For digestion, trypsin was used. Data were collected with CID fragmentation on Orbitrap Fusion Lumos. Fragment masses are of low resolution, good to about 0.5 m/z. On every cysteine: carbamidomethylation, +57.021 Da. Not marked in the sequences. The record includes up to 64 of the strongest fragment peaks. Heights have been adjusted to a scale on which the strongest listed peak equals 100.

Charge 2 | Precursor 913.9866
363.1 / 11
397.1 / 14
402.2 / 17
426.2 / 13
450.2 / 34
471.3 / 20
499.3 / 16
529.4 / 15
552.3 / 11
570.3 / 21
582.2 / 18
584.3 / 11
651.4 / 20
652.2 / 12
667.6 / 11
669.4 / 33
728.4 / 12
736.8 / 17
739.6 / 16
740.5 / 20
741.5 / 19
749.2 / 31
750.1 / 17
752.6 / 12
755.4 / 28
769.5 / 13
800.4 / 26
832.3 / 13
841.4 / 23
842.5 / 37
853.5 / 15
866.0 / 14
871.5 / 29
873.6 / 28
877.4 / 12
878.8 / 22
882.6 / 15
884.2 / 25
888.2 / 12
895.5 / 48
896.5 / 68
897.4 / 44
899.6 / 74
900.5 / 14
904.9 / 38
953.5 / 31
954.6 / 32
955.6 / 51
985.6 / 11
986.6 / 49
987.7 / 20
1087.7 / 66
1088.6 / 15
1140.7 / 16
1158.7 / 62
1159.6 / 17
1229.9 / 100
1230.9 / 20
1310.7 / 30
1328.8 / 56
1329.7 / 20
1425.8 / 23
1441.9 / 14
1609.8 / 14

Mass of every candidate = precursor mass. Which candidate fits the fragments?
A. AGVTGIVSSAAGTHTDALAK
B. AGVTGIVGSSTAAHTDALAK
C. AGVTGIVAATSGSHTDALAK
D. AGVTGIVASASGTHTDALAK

AGVTGIVAATSGSHTDALAK (C). The b and y ion matches total 13 for A, 14 for B, 22 for C and 15 for D.

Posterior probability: 99%
Peak assignments:
* 402.2 = y4
* 471.3 = a6
* 499.3 = b6
* 570.3 = a7
* 651.4 = b8-H2O
* 669.4 = b8
* 740.5 = b9
* 755.4 = y7
* 800.4 = y17^2
* 841.4 = b10
* 842.5 = y8
* 878.8 = y19^2
* 899.6 = y9
* 900.5 = y9 M+1
* 904.9 = precursor-H2O^2
* 985.6 = b12
* 986.6 = y10
* 987.7 = y10 M+1
* 1087.7 = y11
* 1088.6 = y11 M+1
* 1140.7 = y12-H2O
* 1158.7 = y12
* 1159.6 = y12 M+1
* 1229.9 = y13
* 1230.9 = y13 M+1
* 1310.7 = b15
* 1328.8 = y14
* 1329.7 = y14 M+1
* 1425.8 = b16
* 1441.9 = y15
* 1609.8 = b18